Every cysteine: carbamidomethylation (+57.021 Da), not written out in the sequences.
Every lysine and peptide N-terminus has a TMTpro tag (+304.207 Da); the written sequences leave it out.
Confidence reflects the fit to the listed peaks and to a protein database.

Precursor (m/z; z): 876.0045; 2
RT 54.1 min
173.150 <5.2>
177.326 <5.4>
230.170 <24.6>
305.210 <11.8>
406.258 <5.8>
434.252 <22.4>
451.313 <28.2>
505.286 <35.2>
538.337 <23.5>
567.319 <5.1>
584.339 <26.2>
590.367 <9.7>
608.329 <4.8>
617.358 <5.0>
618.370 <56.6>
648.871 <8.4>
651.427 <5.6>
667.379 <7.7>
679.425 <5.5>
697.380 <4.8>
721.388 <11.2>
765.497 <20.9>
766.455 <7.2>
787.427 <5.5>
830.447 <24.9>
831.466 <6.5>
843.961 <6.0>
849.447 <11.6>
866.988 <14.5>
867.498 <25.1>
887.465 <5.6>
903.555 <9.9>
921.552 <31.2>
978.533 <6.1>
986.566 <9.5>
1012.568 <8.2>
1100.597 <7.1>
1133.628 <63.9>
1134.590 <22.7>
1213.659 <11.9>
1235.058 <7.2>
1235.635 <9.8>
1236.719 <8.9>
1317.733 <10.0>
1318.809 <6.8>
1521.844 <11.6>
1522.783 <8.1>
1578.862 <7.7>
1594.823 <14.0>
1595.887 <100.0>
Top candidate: EALPDGVNISK - confident
Modifications: only the fixed ones | Formula: C65[13C]14H133N15[15N]4O24 | Protein: DNA polymerase epsilon subunit 3 (POLE3, Q9NRF9) | Position in protein: 21-31 | Species: Homo sapiens | Measured neutral mass: 1749.994 Da
Peak identities:
451.313 y1+
538.337 y2+
651.427 y3+
921.552 y6+
1133.628 y8+
567.319 y8++
1317.733 y10+
434.252 b1+
505.286 b2+
618.370 b3+
830.447 b5+
887.465 b6+
1213.659 b9+
903.555 y6-H2O+
406.258 a1+
590.367 a3+
866.988 parent-H2O++
867.498 parent-NH3++
305.210 whole tag

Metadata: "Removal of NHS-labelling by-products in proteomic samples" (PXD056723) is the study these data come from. The study's record names Homo sapiens and Bos taurus. Experimental condition: strain: Expi293; material: cell line tryptic peptides; treatment: Tris quench. Proteolysis was carried out with trypsin. Mass spectrometer Orbitrap Ascend, fragmentation HCD.